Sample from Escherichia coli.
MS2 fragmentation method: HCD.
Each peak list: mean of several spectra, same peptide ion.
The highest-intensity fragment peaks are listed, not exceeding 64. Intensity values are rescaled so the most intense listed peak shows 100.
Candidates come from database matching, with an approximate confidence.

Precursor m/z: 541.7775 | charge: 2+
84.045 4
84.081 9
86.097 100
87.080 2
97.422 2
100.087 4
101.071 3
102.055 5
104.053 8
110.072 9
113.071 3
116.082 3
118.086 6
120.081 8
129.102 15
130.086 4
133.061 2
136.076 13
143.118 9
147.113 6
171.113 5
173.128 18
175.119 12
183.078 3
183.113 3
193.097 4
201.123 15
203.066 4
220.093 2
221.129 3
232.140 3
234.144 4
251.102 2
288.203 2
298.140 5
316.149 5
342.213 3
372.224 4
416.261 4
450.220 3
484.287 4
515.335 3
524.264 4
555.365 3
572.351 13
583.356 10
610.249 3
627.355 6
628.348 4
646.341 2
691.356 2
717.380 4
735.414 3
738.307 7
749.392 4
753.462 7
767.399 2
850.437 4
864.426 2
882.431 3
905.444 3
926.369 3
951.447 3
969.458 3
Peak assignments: 175.119: y1 +R | 288.203: y2 +L | 416.261: y3 +Q | 515.335: y4 +V | 572.351: y5 +G | 767.399: y6 +Y[Dioxidation] | 882.431: y7 +D | 969.458: y8 +S | 201.123: b2 +LS | 316.149: b3 +D | 864.426: y7-H2O | 951.447: y8-H2O | 183.113: b2-H2O | 298.140: b3-H2O | 173.128: a2 | 203.066: int(SD) | 84.045: immonium Q-NH3 | 86.097: immonium L/I | 101.071: immonium Q | 136.076: immonium Y
Candidate: LSDY[Dioxidation]GVQLR
Reliability: 99%
Modifications: dioxidation on Y4
Formula: C46H75N13O17
Monoisotopic mass: 1081.5404 Da
Cleavages seen: 8 of 8
From protein: Small ribosomal subunit protein uS4 (rpsD, P0A7V8)
Position in protein: 48-56
Organism: Escherichia coli
Residues the ladder does not order: none